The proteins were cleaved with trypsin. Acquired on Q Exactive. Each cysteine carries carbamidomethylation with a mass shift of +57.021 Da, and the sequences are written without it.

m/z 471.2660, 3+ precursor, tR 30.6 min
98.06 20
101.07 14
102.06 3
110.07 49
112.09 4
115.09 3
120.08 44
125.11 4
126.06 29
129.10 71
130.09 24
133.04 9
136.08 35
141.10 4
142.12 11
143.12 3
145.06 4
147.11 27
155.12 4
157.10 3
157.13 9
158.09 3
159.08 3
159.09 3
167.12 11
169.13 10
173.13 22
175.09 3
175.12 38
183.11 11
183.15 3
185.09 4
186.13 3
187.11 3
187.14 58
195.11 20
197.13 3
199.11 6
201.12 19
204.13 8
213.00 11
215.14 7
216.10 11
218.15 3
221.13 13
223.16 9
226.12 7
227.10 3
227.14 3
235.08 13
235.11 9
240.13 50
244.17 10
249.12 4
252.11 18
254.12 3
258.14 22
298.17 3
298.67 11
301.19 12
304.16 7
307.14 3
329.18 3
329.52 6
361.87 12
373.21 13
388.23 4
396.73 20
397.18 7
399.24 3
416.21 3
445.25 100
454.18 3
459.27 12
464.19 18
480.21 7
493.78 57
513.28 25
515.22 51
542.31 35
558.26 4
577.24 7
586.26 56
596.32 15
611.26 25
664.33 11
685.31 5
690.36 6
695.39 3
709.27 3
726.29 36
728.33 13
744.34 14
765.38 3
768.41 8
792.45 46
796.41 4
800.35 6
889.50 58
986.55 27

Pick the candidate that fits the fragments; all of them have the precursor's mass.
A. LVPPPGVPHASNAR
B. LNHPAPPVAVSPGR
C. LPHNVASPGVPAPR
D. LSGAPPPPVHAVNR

LSGAPPPPVHAVNR (D). Counting the matched b and y ions gives 1 for A, 2 for B, 1 for C and 16 for D.

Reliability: 0.99
Labelled peaks: y8++ (445.25), y8 (889.50), y9++ (493.78), b3-H2O (240.13), imm H (110.07), y7 (792.45), y1 (175.12), y10++ (542.31), y9 (986.55), b3 (258.14), a2 (173.13), y7++ (396.73), b2 (201.12), y5 (596.32), y4 (459.27), a4 (301.19), b2-H2O (183.11), y5++ (298.67), int(SGA) (216.10), int(GAP) (226.12), y3 (388.23), imm R-NH3 (112.09), y6 (695.39), b4 (329.18), y1-NH3 (158.09)